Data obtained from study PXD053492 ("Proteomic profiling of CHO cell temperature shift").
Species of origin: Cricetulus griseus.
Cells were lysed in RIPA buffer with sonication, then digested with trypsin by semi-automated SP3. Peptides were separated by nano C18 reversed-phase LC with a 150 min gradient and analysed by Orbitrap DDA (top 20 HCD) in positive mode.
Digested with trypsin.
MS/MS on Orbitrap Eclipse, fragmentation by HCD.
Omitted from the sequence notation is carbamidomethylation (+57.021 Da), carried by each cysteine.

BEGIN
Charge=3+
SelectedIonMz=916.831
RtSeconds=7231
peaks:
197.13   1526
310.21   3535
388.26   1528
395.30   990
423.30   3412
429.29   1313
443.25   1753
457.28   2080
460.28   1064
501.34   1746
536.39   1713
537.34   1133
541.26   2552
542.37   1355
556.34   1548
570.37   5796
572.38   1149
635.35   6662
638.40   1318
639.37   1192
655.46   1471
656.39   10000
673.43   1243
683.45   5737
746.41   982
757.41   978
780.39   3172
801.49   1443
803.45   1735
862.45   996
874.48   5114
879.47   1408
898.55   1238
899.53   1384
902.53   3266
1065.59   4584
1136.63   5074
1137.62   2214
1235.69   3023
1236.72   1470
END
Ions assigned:
mz,ion
388.26,y3
443.25,y8-NH3(2+)
501.34,y4
541.26,internal PLNTD
572.38,y5
635.35,b7
656.39,y6-NH3
673.43,y6
801.49,y7
803.45,b9
874.48,b10
902.53,y8
1065.59,y9
1136.63,y10
1235.69,y11
Suggested sequence: AAQGPPLPAAPLNTDVVAYTQTALLQK
Match confidence: 0.90
Alternatives: -
Mods: none | Chemical formula: C124H202N32O38 | Protein match: Protein ZNRD2 (Znrd2, G3IGT5) | Position in protein: 134-160 | Residues whose order the peaks leave open: A1-L7, P8-A9, P11-V16, L25-K27